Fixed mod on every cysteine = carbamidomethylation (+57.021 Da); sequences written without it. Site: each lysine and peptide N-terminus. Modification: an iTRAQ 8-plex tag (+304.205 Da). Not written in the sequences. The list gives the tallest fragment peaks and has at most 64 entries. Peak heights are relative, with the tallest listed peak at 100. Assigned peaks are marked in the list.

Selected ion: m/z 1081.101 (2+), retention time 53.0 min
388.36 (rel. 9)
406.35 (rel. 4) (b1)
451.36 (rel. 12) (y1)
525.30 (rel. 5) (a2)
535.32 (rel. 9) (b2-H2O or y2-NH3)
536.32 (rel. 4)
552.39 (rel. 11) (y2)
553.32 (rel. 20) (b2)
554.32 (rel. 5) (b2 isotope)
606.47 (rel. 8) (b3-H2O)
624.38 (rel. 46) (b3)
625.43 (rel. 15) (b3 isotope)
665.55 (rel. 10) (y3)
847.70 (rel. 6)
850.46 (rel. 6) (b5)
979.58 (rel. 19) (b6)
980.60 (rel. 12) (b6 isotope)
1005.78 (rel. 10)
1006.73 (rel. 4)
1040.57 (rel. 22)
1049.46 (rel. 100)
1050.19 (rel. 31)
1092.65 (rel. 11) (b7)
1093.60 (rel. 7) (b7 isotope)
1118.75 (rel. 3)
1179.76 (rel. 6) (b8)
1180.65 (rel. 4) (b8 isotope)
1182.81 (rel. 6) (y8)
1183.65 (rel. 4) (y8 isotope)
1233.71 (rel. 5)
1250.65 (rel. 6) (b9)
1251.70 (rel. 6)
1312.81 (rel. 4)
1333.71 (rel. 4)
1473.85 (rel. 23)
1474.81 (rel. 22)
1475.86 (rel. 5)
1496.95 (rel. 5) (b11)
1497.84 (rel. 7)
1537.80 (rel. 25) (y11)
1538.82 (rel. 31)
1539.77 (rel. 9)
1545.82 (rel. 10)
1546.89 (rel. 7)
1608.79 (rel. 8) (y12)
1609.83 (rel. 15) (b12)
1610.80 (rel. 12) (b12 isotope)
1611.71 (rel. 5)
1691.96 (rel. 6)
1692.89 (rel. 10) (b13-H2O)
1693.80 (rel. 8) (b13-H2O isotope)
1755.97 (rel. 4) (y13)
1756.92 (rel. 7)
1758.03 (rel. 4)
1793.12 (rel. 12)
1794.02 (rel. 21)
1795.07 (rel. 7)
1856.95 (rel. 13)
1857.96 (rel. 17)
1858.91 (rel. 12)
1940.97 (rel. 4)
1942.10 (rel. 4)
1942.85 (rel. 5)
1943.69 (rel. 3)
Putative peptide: TFAPEEISAM[+15.9949]VLTK, probability 0.99
Mods: oxidation on M10
Molecular formula: C83[13C]14H161N21[15N]2O29S
Backbone bonds with an ion: 11 of 13
Order taken from the database: P4-E5, M10-V11

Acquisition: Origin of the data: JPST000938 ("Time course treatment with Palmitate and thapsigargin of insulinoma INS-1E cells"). Biological source: Rattus rattus. Sample conditions: material: INS-1E insulinoma cells; strain: INS-1E. Digestion was done with trypsin. MS instrument: LTQ Orbitrap Velos | fragmentation: CID. The fragment scans are low resolution (about ±0.5 m/z).